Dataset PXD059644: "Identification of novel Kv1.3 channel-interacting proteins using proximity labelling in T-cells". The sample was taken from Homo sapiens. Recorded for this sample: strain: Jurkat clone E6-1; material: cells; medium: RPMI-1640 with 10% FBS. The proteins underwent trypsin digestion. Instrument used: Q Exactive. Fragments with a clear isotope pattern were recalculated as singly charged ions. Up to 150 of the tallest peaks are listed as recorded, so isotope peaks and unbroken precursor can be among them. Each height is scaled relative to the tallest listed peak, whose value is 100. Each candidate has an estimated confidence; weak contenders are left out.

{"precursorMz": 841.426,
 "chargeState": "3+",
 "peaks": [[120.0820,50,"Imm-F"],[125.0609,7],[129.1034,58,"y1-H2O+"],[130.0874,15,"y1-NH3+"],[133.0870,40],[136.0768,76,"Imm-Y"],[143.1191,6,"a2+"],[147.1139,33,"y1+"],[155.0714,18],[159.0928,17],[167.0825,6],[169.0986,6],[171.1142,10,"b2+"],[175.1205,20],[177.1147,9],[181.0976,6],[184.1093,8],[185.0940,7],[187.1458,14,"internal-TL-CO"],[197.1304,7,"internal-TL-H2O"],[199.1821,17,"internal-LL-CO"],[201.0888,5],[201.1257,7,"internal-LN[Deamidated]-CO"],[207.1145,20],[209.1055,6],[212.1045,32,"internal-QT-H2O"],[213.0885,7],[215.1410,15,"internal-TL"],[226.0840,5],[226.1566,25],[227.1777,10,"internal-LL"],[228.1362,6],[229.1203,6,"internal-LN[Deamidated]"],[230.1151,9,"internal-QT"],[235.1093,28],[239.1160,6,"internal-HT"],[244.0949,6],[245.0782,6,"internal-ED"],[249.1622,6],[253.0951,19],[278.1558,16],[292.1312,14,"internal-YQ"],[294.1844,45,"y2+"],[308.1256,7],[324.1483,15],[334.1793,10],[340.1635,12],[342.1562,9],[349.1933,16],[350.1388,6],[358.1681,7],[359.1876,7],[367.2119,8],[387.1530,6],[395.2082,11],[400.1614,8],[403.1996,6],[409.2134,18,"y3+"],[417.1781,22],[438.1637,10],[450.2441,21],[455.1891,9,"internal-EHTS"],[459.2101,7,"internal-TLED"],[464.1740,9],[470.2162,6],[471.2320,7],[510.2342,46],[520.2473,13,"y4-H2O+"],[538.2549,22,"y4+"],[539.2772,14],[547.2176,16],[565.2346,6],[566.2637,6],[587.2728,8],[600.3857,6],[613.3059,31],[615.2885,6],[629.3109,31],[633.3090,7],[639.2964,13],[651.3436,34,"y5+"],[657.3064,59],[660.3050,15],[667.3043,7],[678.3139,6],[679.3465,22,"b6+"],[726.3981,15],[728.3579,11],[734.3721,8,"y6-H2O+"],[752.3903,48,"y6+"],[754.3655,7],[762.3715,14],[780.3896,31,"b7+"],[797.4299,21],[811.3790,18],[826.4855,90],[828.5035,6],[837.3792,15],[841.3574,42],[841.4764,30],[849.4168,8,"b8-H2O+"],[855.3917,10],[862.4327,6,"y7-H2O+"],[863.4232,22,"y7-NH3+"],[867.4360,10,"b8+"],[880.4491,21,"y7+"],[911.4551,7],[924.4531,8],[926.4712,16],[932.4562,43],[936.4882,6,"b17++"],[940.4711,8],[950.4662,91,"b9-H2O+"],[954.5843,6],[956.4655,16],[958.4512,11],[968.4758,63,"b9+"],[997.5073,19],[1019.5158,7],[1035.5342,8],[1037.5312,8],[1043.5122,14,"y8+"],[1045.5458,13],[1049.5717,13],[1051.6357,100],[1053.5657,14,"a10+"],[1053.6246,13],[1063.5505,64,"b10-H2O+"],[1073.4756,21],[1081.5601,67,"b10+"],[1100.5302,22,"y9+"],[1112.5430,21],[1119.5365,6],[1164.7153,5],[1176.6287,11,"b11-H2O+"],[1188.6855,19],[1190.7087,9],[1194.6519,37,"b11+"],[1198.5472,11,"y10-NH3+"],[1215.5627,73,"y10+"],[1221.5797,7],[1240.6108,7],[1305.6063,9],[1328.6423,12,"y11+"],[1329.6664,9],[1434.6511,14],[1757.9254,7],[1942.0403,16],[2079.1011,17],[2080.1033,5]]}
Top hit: IGLEEHTSTLLLN[Deamidated]GYQTLEDFK
P(correct): 99%
Also possible: none found
Intensity explained: 44% | Source protein: SAM and SH3 domain-containing protein 3 (SASH3, O75995) | Precursor neutral mass: 2521.256 Da | Order taken from the database: I1-G2, L3-H6